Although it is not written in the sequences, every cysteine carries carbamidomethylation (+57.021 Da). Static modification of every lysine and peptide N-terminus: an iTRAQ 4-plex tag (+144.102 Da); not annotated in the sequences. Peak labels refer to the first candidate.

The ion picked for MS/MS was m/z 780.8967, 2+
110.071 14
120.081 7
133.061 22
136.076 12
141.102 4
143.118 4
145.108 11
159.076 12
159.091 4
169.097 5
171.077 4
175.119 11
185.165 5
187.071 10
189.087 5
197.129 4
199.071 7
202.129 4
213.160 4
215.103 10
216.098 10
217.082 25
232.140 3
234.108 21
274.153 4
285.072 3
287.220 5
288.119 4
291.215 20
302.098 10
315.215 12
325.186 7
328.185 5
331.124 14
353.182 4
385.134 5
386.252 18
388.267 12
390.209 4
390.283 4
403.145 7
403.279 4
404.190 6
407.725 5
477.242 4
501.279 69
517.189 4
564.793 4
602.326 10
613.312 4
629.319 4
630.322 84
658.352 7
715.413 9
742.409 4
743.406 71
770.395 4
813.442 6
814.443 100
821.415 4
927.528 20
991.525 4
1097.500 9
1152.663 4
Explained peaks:
133.061 y(1)+
145.108 whole tag
159.076 internal AD-CO
185.165 internal LV-CO
187.071 internal AD
202.129 b(1)+
213.160 internal LV
215.103 internal VD
216.098 y(2)-H2O+
217.082 y(2)-NH3+
234.108 y(2)+
287.220 a(2)+
288.119 internal ADT
302.098 internal DAD
315.215 b(2)+
328.185 internal LVD
331.124 y(3)-H2O+
386.252 b(3)+
403.145 y(4)-NH3+
501.279 b(4)+
517.189 y(5)-H2O+
602.326 a(5)+
630.322 b(5)+
715.413 a(6)+
743.406 b(6)+
814.443 b(7)+
927.528 b(8)+
Peptide matches:
* GLADELALVDADTN	confident
Share of listed intensity explained: 72%
Measured neutral mass: 1559.779 Da
Peptide ends: one end was not made by the enzyme

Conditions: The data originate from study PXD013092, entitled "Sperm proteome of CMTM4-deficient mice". Sample: Mus musculus. The sample: material: sperm; itraq mix: Cmtm4 knockout and wild type. Proteins were cut into peptides with trypsin. Data acquired on Q Exactive.